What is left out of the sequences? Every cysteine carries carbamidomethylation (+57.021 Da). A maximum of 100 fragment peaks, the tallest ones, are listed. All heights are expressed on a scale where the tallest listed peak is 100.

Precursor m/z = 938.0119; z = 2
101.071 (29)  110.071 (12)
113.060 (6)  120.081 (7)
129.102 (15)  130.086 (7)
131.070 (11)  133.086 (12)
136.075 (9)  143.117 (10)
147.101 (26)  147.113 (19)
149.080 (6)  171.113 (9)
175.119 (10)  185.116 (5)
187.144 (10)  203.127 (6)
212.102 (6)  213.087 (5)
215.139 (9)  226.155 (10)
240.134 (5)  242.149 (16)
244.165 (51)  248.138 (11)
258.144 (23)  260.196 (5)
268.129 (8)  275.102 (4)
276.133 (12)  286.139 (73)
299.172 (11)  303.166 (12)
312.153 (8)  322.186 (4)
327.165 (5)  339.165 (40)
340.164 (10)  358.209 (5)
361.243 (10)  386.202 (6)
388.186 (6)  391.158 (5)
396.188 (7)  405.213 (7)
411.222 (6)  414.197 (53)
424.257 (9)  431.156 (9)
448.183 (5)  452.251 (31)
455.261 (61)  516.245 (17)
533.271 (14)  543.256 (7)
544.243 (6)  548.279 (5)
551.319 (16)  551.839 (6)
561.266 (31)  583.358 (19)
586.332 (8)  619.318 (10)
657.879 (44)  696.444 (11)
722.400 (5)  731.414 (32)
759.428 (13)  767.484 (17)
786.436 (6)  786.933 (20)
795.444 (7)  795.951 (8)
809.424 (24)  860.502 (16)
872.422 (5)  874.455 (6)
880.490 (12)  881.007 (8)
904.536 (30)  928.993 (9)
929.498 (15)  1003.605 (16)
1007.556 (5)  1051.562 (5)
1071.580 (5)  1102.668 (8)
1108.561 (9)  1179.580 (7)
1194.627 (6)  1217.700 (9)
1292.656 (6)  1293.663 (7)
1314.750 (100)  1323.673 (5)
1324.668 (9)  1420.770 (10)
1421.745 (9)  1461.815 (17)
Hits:
1) DGIQFPDVVHALKPNPK 0.99
Modifications: none; Elemental formula: C86H135N23O24; Error: +2.2 ppm; Cleavages seen: 15 of 16; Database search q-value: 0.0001; Precursor neutral mass: 1874.009 Da
Identified fragments: 101.071 is imm. Q, 110.071 is imm. H, 120.081 is imm. F, 129.102 is y1-H2O, 130.086 is y1-NH3, 143.117 is int GI-CO, 147.113 is y1, 171.113 is int GI, 212.102 is int PN, 213.087 is int PD, 226.155 is y2-H2O, 242.149 is int IQ, 244.165 is y2, 248.138 is int QF-CO, 258.144 is a3, 268.129 is b3-H2O, 276.133 is int QF, 286.139 is b3, 299.172 is int GIQ, 312.153 is int PDV, 322.186 is int HAL, 358.209 is y3, 386.202 is a4, 396.188 is b4-H2O, 411.222 is int PDVV, 414.197 is b4, 455.261 is y4, 533.271 is a5, 543.256 is b5-H2O, 544.243 is b5-NH3, 548.279 is int PDVVH, 551.839 is y10²⁺, 561.266 is b5, 583.358 is y5, 619.318 is int PDVVHA, 657.879 is y12²⁺, 696.444 is y6, 722.400 is y13-H2O²⁺, 731.414 is y13²⁺, 767.484 is y7, 786.436 is y14-H2O²⁺, 786.933 is y14-NH3²⁺, 795.444 is y14²⁺, 795.951 is y14²⁺ 13C, 872.422 is b8, 880.490 is y16²⁺, 904.536 is y8, 928.993 is precursor-H2O²⁺, 929.498 is precursor-NH3²⁺, 1003.605 is y9, 1102.668 is y10, 1179.580 is b11, 1217.700 is y11, 1292.656 is b12, 1293.663 is b12 13C, 1314.750 is y12, 1420.770 is b13, 1461.815 is y13

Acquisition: Species: Arabidopsis thaliana. Conditions of this sample: material: anthers; time: flower stage 12-15; genotype: QQS overexpression (35S:QQS-GFP); extract: anti-GFP immunoprecipitation. The proteins underwent trypsin digestion. Mass spectrometer: LTQ. Fragmentation method: HCD.